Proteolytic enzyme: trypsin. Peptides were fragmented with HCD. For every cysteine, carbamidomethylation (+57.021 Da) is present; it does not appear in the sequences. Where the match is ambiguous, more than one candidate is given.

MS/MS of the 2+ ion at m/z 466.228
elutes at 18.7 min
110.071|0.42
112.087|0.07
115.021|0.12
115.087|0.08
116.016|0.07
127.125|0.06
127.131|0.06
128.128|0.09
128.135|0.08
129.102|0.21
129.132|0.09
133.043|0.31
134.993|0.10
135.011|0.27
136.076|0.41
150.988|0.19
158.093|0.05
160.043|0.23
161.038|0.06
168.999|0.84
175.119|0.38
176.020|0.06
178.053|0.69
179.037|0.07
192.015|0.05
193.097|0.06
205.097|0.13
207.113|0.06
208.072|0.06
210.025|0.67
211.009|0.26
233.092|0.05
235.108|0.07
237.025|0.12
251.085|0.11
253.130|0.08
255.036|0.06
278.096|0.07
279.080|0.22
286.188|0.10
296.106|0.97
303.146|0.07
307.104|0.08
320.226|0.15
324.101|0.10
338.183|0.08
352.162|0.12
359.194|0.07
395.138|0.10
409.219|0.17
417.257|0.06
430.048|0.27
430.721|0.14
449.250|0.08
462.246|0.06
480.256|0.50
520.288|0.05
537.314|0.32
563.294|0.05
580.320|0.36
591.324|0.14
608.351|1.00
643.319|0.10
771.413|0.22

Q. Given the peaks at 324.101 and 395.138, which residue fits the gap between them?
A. Between the peaks lies a gap of 71.037, matching alanine (A), for which the residue mass is 71.037.

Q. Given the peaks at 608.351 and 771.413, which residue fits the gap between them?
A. The match is tyrosine (Y): gap 163.062, residue mass 163.063.

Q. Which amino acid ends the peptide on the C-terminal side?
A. K, lysine.

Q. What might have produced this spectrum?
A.
- CYAAYRK	probable

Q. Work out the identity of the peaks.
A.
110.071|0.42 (unassigned)
112.087|0.07 (imm R-NH3)
115.021|0.12 (unassigned)
115.087|0.08 (unassigned)
116.016|0.07 (unassigned)
127.125|0.06 (unassigned)
127.131|0.06 (unassigned)
128.128|0.09 (unassigned)
128.135|0.08 (unassigned)
129.102|0.21 (y1-H2O)
129.132|0.09 (unassigned)
133.043|0.31 (a1)
134.993|0.10 (unassigned)
135.011|0.27 (unassigned)
136.076|0.41 (imm Y)
150.988|0.19 (unassigned)
158.093|0.05 (unassigned)
160.043|0.23 (unassigned)
161.038|0.06 (unassigned)
168.999|0.84 (unassigned)
175.119|0.38 (unassigned)
176.020|0.06 (unassigned)
178.053|0.69 (unassigned)
179.037|0.07 (unassigned)
192.015|0.05 (unassigned)
193.097|0.06 (unassigned)
205.097|0.13 (unassigned)
207.113|0.06 (unassigned)
208.072|0.06 (unassigned)
210.025|0.67 (unassigned)
211.009|0.26 (unassigned)
233.092|0.05 (unassigned)
235.108|0.07 (unassigned)
237.025|0.12 (unassigned)
251.085|0.11 (unassigned)
253.130|0.08 (unassigned)
255.036|0.06 (unassigned)
278.096|0.07 (unassigned)
279.080|0.22 (unassigned)
286.188|0.10 (y2-NH3)
296.106|0.97 (a2)
303.146|0.07 (unassigned)
307.104|0.08 (unassigned)
320.226|0.15 (unassigned)
324.101|0.10 (b2)
338.183|0.08 (unassigned)
352.162|0.12 (unassigned)
359.194|0.07 (unassigned)
395.138|0.10 (b3)
409.219|0.17 (unassigned)
417.257|0.06 (unassigned)
430.048|0.27 (unassigned)
430.721|0.14 (unassigned)
449.250|0.08 (y3-NH3)
462.246|0.06 (internal-AAYR)
480.256|0.50 (unassigned)
520.288|0.05 (y4-NH3)
537.314|0.32 (y4)
563.294|0.05 (unassigned)
580.320|0.36 (unassigned)
591.324|0.14 (y5-NH3)
608.351|1.00 (y5)
643.319|0.10 (unassigned)
771.413|0.22 (y6)